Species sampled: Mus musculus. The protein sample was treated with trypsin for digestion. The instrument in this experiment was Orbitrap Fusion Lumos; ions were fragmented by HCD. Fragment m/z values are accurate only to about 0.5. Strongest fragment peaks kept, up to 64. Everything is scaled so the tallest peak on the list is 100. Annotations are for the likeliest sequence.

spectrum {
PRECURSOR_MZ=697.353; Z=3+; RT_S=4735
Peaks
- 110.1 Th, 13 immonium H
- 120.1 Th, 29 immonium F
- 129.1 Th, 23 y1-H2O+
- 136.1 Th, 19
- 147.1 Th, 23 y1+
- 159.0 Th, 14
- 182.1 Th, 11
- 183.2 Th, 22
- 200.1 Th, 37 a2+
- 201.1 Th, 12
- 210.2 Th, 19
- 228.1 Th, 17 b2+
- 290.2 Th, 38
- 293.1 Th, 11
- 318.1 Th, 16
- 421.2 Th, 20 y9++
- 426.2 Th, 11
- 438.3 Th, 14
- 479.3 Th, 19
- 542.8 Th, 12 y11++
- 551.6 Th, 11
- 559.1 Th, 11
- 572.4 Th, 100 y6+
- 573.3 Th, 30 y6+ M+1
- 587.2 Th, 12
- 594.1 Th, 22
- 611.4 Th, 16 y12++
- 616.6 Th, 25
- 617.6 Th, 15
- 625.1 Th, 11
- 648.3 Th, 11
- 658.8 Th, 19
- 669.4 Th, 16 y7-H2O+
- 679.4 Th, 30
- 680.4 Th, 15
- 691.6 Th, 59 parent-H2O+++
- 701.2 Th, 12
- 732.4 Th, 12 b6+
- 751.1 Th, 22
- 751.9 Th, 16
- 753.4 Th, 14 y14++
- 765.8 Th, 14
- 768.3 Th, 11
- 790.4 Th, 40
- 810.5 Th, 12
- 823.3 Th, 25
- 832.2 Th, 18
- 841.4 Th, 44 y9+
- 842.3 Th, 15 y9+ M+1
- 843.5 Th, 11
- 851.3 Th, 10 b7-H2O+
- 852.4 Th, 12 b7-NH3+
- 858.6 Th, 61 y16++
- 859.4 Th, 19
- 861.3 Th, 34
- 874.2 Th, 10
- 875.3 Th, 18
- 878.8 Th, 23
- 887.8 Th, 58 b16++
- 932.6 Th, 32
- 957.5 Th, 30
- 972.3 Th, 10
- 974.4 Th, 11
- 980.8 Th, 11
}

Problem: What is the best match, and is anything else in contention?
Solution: QVFPLFHHQDPGDPGTGIK [confident]

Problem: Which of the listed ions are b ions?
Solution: b2, b6 and b16.

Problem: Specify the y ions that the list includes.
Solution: y1, y6, y9, y11, y12, y14 and y16.

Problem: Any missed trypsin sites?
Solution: Zero.

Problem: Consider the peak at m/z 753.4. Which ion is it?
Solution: Peak m/z 753.4 -> y14++: the last 14 residues (FHHQDPGDPGTGIK), charge 2+.